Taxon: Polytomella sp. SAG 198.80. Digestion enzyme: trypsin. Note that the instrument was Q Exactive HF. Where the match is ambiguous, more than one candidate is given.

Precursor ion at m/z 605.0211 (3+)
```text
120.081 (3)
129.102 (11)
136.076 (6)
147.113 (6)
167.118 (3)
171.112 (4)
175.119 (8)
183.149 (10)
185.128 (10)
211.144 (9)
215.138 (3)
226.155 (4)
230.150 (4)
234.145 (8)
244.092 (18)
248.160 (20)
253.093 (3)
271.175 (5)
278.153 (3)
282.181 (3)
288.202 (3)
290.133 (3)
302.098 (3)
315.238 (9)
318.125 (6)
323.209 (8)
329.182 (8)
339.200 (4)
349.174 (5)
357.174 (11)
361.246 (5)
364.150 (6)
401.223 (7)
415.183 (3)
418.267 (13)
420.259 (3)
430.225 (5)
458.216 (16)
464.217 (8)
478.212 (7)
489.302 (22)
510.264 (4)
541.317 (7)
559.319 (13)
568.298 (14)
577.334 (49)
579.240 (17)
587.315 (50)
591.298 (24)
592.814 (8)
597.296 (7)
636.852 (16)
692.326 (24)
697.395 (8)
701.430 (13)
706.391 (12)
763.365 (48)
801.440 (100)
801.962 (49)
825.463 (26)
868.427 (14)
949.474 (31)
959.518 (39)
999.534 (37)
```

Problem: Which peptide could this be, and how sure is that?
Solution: LPPPKPLAPTPIIEDSK (almost certain, 99%)

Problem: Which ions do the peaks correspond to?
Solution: y7 801.440 | y15^2 801.962 | internal PLAPTP 577.334 | y9 999.534 | b16-NH3^2 825.463 | y5 591.298 | internal PIIED 568.298 | y1-H2O 129.102 | a2 183.149 | b2 211.144 | y2 234.145 | internal PPK 323.209 | y7^2 401.223 | y4 478.212 | y1 147.113 | y3 349.174 | internal PPPK 420.259 | internal PLA 282.181

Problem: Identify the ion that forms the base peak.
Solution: The peak at m/z 801.440 is y7: the last 7 residues (PIIEDSK), charge 1+.

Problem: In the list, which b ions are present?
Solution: b2.

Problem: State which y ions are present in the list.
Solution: y1, y2, y3, y4, y5, y7, y9 and y15.